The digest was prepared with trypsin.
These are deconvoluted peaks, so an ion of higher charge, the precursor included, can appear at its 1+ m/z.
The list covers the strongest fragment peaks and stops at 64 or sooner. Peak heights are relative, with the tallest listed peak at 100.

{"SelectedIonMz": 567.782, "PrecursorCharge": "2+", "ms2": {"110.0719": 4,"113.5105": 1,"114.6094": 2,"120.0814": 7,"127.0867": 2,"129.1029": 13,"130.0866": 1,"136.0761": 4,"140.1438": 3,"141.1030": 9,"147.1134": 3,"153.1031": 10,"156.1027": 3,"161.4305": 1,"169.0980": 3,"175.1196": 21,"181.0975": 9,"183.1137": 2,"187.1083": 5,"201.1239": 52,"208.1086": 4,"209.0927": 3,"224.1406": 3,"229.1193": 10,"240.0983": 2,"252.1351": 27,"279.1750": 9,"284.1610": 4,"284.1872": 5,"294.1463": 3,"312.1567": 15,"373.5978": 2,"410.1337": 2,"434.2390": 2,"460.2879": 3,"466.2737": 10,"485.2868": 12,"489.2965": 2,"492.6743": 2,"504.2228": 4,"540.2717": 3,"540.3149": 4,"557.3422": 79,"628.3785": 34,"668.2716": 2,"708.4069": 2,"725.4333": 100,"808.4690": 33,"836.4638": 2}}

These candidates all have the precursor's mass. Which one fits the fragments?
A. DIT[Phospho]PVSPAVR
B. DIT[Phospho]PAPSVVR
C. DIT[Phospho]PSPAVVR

Best fit: B
Matched b and y ions by option: 5 for A, 8 for B and 5 for C.

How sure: high
Identified fragments: y1 = 175.1196; y4 = 460.2879; y5 = 557.3422; y5 2+ = 279.1750; y6 = 628.3785; y7 = 725.4333; b2 = 229.1193; b3 = 410.1337; y5-NH3 = 540.3149; y7-NH3 = 708.4069; y8-H3PO4 = 808.4690; b3-H3PO4 = 312.1567; a2 = 201.1239; PA-CO internal = 141.1030; PA internal = 169.0980; SV internal = 187.1083; PSV internal = 284.1610